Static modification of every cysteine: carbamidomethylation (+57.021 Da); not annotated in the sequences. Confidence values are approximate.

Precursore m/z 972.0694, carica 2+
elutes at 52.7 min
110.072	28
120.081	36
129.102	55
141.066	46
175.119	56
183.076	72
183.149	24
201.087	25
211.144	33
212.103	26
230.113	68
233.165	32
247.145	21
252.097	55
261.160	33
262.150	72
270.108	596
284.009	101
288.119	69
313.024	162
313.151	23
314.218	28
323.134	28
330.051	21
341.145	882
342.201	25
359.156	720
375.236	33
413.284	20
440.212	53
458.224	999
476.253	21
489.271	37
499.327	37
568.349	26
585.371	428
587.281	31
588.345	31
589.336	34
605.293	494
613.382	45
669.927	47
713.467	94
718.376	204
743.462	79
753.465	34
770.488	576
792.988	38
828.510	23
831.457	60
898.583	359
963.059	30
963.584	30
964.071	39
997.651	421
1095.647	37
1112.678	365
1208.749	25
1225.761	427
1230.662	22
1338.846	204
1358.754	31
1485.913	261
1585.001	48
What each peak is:
mz,ion
120.081,imm F
175.119,y1
183.076,b2-H2O
183.149,internal PL-CO
201.087,b2
211.144,internal PL
212.103,internal ASA-H2O
230.113,internal ASA
233.165,internal FI-CO
247.145,internal VF
261.160,internal FI
262.150,y2
270.108,b3-H2O
288.119,b3
314.218,internal KGK
341.145,b4-H2O
342.201,internal ILD
359.156,b4
375.236,y3
413.284,internal VKGK
440.212,b5-H2O
458.224,b5
489.271,internal FILD
499.327,y9^2+
568.349,y5-NH3
585.371,y5
587.281,b6-H2O
605.293,b6
613.382,y11^2+
669.927,y12^2+
713.467,y6
718.376,b7
743.462,y13^2+
753.465,y7-NH3
770.488,y7
792.988,y14^2+
828.510,y15^2+
831.457,b8
898.583,y8
963.059,precursor-H2O^2+
997.651,y9
1095.647,y10-NH3
1112.678,y10
1225.761,y11
1230.662,b12
1338.846,y12
1358.754,b13
1485.913,y13
Interpretation: (ac)-SASAVFILDVKGKPLISR
Confidence in the match: almost certain
Other possibilities: none
Modified residues: acetylation on the N-terminus
Formula: C89H151N23O25
Monoisotopic mass: 1942.1251 Da
Explained intensity: 92%
Backbone bonds with an ion: 15 of 17
Source protein: AP-1 complex subunit mu-2 (AP1M2, Q9Y6Q5)
Residues the ladder does not order: S1-A2, P14-L15

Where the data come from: Taxon: Homo sapiens. The protease used was trypsin. The experiment used HCD for fragmentation.